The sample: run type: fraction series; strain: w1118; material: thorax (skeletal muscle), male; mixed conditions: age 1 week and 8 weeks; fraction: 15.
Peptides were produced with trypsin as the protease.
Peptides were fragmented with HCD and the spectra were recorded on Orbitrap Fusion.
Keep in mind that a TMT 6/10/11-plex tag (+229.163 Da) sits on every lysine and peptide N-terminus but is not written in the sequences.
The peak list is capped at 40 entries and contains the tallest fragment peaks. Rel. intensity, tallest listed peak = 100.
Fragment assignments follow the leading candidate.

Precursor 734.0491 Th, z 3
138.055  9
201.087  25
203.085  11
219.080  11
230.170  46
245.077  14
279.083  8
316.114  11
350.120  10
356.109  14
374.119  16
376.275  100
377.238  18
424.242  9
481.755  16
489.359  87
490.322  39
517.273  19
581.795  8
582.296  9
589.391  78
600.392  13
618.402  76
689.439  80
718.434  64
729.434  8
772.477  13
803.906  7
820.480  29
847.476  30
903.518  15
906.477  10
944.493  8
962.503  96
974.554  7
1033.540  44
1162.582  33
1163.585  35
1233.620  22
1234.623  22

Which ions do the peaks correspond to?
201.087 AE internal, 203.085 MA internal, 219.080 AM[+15.9949] internal, 230.170 tag ion, 245.077 ED internal, 279.083 M[+15.9949]M internal, 316.114 EDA internal, 350.120 AM[+15.9949]M internal, 356.109 EED-18 internal, 374.119 EED internal, 376.275 y1, 377.238 b1, 489.359 y2, 490.322 b2, 589.391 b3, 600.392 y3-18, 618.402 y3, 689.439 y4, 718.434 b4, 820.480 y5, 847.476 b5, 903.518 y6-64, 944.493 b6-18, 962.503 b6, 974.554 y7-64, 1033.540 b7, 1162.582 b8, 1163.585 b8 iso1, 1233.620 b9, 1234.623 b9 iso1

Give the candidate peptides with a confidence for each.
FLVEEDAEAM[+15.9949]MAELK (prob. 0.98)

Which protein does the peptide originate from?
Troponin C, isoform 1 (TpnC41C, P47947), residues 76 to 90.

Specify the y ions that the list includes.
y1, y2, y3, y4 and y5.